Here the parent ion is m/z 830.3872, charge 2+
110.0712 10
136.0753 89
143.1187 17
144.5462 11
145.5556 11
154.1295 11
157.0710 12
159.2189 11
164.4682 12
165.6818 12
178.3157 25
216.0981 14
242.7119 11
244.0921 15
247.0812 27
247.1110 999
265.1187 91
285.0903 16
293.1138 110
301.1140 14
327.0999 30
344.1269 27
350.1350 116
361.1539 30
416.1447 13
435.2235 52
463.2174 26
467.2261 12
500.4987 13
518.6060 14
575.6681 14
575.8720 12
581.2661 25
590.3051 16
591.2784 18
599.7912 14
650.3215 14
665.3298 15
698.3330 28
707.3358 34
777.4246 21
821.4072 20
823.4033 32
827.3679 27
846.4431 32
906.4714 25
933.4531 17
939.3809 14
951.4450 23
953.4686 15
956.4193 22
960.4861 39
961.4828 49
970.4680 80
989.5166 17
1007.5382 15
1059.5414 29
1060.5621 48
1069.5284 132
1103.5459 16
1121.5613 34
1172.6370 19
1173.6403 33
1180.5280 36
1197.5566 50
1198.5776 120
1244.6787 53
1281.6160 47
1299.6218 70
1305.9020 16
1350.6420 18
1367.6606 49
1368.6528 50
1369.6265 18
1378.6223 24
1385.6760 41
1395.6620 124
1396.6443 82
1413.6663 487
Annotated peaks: {"247.1110": "y2 +PM", "361.1539": "y3 +N", "827.3679": "y7", "956.4193": "y8 +E", "1197.5566": "y10 +QL", "1367.6606": "y12 +GI", "293.1138": "b2 +YE", "350.1350": "b3 +G", "463.2174": "b4 +I", "591.2784": "b5 +Q", "970.4680": "b8 +LEH", "1069.5284": "b9 +V", "1198.5776": "b10 +E", "599.7912": "b10^2+", "1299.6218": "b11 +T", "650.3215": "b11^2+", "1413.6663": "b12 +N", "707.3358": "b12^2+", "344.1269": "y3-NH3", "939.3809": "y8-NH3", "1180.5280": "y10-NH3", "1350.6420": "y12-NH3", "1281.6160": "b11-H2O", "1395.6620": "b12-H2O", "1396.6443": "b12-NH3", "698.3330": "b12-H2O^2+", "265.1187": "a2", "435.2235": "a4", "1385.6760": "a12", "216.0981": "int. TN", "467.2261": "int. HVET", "110.0712": "Imm-H", "136.0753": "Imm-Y", "1368.6528": "y12 M+1"}
Sequence: YEGIQLEHVETNPM
ID confidence: high
Modifications: none
Precursor mass error: -0.7 ppm
Specificity: one end was not made by the enzyme

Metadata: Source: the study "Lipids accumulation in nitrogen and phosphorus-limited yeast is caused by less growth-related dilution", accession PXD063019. The study's record names Yarrowia lipolytica and Rhodotorula toruloides. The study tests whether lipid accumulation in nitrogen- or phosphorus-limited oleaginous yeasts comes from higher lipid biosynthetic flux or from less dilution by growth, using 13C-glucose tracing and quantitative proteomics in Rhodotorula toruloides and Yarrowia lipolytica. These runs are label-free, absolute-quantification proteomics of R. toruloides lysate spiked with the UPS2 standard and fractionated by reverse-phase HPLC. Recorded for this sample: strain: IFO0880; material: cells; method: label-free data-dependent acquisition, Orbitrap Fusion Lumos. Proteolysis: trypsin. Fragmentation used: HCD.